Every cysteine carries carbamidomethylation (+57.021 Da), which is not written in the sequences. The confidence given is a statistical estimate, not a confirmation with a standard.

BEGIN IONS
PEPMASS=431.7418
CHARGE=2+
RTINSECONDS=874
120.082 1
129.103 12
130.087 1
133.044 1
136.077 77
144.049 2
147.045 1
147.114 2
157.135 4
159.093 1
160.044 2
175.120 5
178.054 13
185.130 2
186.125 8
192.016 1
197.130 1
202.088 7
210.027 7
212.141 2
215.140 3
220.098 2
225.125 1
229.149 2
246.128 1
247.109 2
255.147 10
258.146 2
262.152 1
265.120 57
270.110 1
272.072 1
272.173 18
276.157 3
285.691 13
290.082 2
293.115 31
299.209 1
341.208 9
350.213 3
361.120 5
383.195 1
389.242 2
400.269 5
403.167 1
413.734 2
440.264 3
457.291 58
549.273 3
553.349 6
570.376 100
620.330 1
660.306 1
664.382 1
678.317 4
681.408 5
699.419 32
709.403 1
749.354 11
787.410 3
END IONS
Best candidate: YELGKPR
Conf.: 99%
PTMs: none
Molecular formula: C39H63N11O11
Calculated mass: 861.4709 Da
Share of listed intensity explained: 79%
Bonds covered: 6 of 6
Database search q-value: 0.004
Protein match: DNA-directed RNA polymerase subunit beta (rpoB, Q1Q128)
Residues: 68-74
Protein's organism: Kuenenia stuttgartiensis
Fragment matches: 175.120 is y1 | 272.173 is y2 | 400.269 is y3 | 457.291 is y4 | 229.149 is y4++ | 570.376 is y5 | 285.691 is y5++ | 699.419 is y6 | 350.213 is y6++ | 293.115 is b2 | 255.147 is y2-NH3 | 440.264 is y4-NH3 | 553.349 is y5-NH3 | 681.408 is y6-H2O | 341.208 is y6-H2O++ | 265.120 is a2 | 186.125 is int GK | 299.209 is int LGK | 136.077 is Imm-Y
Likely interfering peptide: IAECIEK (2+, m/z 431.72): 147.114 is y1 | 185.130 is b2 | 276.157 is y2 | 389.242 is y3 | 549.273 is y4 | 678.317 is y5 | 749.354 is y6

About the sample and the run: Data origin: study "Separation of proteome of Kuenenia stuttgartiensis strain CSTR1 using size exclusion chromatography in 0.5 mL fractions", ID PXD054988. This one is from Candidatus Kuenenia stuttgartensis. Proteolytic enzyme: trypsin. Spectra from Orbitrap Fusion, fragmentation method HCD.